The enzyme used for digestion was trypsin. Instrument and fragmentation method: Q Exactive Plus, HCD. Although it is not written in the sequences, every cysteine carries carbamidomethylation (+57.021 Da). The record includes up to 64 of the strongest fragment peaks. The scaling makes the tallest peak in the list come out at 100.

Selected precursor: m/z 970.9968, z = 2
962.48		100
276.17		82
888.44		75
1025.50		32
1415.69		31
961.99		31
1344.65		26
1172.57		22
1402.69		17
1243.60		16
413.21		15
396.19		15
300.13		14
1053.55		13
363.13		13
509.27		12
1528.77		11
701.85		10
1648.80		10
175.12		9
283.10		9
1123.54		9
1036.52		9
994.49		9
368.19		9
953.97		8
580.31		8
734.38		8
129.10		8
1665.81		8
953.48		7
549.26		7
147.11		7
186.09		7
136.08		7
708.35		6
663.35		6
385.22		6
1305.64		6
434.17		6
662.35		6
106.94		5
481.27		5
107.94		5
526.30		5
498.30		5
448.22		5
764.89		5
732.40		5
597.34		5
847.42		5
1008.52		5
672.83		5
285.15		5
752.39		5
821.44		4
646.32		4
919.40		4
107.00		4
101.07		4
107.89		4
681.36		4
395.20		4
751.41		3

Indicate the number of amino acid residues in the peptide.
The peptide has 18 residues.

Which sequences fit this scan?
QGNLLATAFHPELTGDTR
Reliability: almost certain
Not ruled out: -

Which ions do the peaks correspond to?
{"precursor-NH3²⁺": 962.48, "y2": 276.17, "y8": 888.44, "y9": 1025.50, "y13": 1415.69, "precursor-H2O²⁺": 961.99, "y12": 1344.65, "y10": 1172.57, "y11": 1243.60, "b4": 413.21, "b4-NH3": 396.19, "b3": 300.13, "b10": 1053.55, "b5-NH3": 509.27, "y14": 1528.77, "b16-NH3": 1648.80, "y1": 175.12, "b3-NH3": 283.10, "b10-NH3": 1036.52, "b6-NH3": 580.31, "b16": 1665.81, "y5": 549.26, "b2": 186.09, "y13²⁺": 708.35, "a4": 385.22, "y6": 662.35, "b5": 526.30, "a5": 498.30, "y4": 448.22, "y14²⁺": 764.89, "b6": 597.34, "y12²⁺": 672.83, "int GNL": 285.15, "b8-NH3": 752.39, "y15²⁺": 821.44, "a1": 101.07, "b7-NH3": 681.36, "b4-H2O": 395.20, "b8-H2O": 751.41}

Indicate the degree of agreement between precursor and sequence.
Expected m/z 970.9949; deviation +2.0 ppm.

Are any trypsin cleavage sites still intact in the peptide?
None present.

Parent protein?
glutaminase (AXG93_1617s1070, A0A176W7M0), residues 189 to 206.